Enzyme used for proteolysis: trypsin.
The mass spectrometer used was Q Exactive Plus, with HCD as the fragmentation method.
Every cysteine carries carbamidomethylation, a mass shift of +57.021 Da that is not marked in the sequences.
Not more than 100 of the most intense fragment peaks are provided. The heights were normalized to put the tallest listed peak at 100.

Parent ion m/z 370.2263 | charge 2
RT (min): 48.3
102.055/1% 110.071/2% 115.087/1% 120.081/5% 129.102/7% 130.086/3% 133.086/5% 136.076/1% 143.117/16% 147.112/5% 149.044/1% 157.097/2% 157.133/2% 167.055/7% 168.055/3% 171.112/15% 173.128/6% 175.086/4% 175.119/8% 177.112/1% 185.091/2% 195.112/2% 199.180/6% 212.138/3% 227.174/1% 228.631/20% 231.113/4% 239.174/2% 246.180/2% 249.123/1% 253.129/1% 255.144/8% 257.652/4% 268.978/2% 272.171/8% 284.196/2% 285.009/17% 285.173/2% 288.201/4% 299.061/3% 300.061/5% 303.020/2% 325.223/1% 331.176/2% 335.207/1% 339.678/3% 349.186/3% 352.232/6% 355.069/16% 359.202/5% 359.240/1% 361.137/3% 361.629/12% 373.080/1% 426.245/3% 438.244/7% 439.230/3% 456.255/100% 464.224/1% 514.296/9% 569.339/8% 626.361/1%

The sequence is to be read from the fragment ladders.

The precursor is at m/z 370.2263, its charge is 2+, and its neutral mass is 738.438 Da.

y ions, from the C-terminus, starting at water plus a proton (19.018):
y1 175.119: +156.101 = R
y2 272.171: +97.052 = P
y3 359.202: +87.031 = S
y4 456.255: +97.053 = P
y5 569.339: +113.084 = L/I
Last y ion to whole peptide (MH+): 170.11 = a gap consistent with A + V, or G + L/I

From the N-terminus, the b series, with one proton (1.007) as its origin:
b2 171.112: +170.105 = a gap consistent with A + V, or G + L/I
b3 284.196: +113.084 = L/I

Partial sequence: <170.105>LPSPR. L = Leu or Ile.

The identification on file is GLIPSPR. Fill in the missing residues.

170.105 Da is GL, whose residues add up to 170.106.
The whole peptide comes to 738.439 Da, against 738.438 measured.

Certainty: confident
Identified fragments: 175.119: y1 +R; 272.171: y2 +P; 359.202: y3 +S; 456.255: y4 +P; 228.631: y4^2; 569.339: y5 +I; 285.173: y5^2; 171.112: b2 +GL; 284.196: b3 +I; 255.144: y2-NH3; 438.244: y4-H2O; 439.230: y4-NH3; 143.117: a2; 157.097: internal-PS-CO; 185.091: internal-PS; 199.180: internal-LI-CO; 227.174: internal-LI